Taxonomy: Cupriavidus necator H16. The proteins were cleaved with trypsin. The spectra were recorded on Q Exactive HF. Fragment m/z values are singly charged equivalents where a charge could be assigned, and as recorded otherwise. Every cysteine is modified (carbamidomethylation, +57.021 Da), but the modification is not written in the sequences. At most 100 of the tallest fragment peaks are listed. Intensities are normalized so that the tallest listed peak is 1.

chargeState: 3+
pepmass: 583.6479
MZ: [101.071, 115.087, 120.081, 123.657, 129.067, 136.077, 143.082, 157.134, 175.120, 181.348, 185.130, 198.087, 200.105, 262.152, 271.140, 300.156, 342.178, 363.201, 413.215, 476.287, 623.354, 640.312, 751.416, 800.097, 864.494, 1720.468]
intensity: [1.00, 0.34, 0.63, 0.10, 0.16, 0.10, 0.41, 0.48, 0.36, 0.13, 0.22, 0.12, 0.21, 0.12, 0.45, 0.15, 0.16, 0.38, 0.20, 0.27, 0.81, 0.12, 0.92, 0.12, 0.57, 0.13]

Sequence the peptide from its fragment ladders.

Charge 3+ and m/z 583.6479 put the neutral mass of the precursor at 1747.922 Da.

Starting from water plus a proton (19.018), the y series reads from the C-terminus:
y1 175.120: +156.102 = R
y2 262.152: +87.032 = S
y3 363.201: +101.049 = T
y4 476.287: +113.086 = L/I
y5 623.354: +147.067 = F
y6 751.416: +128.062 = Q
y7 864.494: +113.078 = L/I
Last y ion to MH+: 884.44 = an unassigned stretch

With a proton (1.007) as the starting point, the b ladder from the N-terminus reads:
b2 143.082: +142.075 = a gap consistent with A + A
b3 271.140: +128.058 = Q
b4 342.178: +71.038 = A
b5 413.215: +71.037 = A

b 413.215 plus y 864.494 differs from the neutral mass plus two protons by 472.23 = an unassigned stretch

Together the steps give [142.075 Da]QAA[472.23 Da]LQFLTSR, with each open stretch written as its mass. L = Leu or Ile.

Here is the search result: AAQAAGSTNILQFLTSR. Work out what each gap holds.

142.075: AA, 142.074 by calculation
472.23: GSTNI, 472.228 by calculation
Peptide mass: 1747.922 Da (calculated).

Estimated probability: 0.99
Annotation:
101.07	Q immonium
115.09	a2
120.08	F immonium
129.07	internal AG
143.08	b2
175.12	y1
200.11	internal AQ
262.15	y2
271.14	b3
342.18	b4
363.20	y3
413.22	b5
476.29	y4
623.35	y5
640.31	b8-18
751.42	y6
864.49	y7